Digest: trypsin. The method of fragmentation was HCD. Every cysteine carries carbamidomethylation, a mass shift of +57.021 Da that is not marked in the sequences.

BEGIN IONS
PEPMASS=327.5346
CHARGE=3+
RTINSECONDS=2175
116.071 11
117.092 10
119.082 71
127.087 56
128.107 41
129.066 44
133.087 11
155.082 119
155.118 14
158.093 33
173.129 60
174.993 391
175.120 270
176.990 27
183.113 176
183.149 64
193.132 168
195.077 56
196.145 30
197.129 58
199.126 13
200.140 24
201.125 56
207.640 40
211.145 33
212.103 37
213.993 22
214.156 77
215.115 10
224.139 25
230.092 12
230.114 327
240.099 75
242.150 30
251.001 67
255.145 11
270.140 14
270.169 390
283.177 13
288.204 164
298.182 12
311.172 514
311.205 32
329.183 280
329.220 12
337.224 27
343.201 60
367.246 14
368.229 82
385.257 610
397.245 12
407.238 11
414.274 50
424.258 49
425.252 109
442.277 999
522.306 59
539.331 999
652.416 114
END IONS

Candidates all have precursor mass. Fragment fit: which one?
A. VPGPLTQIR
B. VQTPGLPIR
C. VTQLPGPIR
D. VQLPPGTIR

C
In terms of matched b and y ions, the counts are 3 for A, 6 for B, 10 for C and 2 for D.

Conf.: high
Assigned peaks:
- 127.087: int PG-CO
- 155.082: int PG
- 158.093: y1-NH3
- 173.129: a2
- 175.120: y1
- 183.113: b2-H2O
- 183.149: int LP-CO
- 193.132: y3++
- 201.125: b2
- 211.145: int LP
- 212.103: int TQ-H2O
- 214.156: int QL-CO
- 230.114: int TQ
- 242.150: int QL
- 270.169: y5++
- 288.204: y2
- 311.172: b3-H2O
- 329.183: b3
- 343.201: int TQL
- 367.246: y3-H2O
- 368.229: y3-NH3
- 385.257: y3
- 424.258: b4-H2O
- 425.252: y4-NH3
- 442.277: y4
- 522.306: y5-NH3
- 539.331: y5
- 652.416: y6